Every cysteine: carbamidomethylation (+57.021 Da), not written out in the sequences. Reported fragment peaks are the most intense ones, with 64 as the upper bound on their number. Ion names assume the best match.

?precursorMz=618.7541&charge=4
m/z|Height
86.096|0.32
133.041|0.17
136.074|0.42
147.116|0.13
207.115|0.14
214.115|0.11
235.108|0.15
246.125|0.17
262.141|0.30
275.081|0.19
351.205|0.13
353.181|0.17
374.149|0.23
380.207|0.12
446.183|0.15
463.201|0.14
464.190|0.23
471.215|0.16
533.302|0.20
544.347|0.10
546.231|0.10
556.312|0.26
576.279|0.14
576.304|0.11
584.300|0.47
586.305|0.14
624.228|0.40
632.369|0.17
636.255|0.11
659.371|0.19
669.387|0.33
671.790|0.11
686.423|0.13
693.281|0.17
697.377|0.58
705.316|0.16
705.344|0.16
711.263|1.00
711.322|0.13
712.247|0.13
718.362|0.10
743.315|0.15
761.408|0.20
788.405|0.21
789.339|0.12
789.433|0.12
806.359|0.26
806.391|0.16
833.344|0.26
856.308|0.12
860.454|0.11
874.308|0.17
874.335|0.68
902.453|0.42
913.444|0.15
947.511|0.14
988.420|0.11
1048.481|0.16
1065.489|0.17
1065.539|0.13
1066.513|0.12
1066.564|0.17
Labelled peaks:
262.14 y2+ +DK
464.19 y4+ +SD
624.23 y5+ +C
711.26 y6+ +S
874.34 y7+ +Y
214.12 b2+ +VN
374.15 b3+ +C
743.32 b12++
446.18 y4-H2O+
856.31 y7-H2O+
1048.48 b8-H2O+
86.10 imm(L/I)
136.07 imm(Y)
Peptide matches:
  VNCIQWHQDSGCLYSCSDDK (strong)
Modified residues: only the fixed ones
Monoisotopic mass: 2470.9940 Da
Matched intensity: 33%
Cleavages seen: 8 of 19
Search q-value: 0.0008
Protein match: WD repeat-containing protein 43 (WDR43, Q15061)
Order not shown by the fragments: V1-N2, I4-C12, S17-D18, D19-K20

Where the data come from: Sample source (organism): Homo sapiens. Protein digestion was performed with trypsin. Recorded on TripleTOF 5600.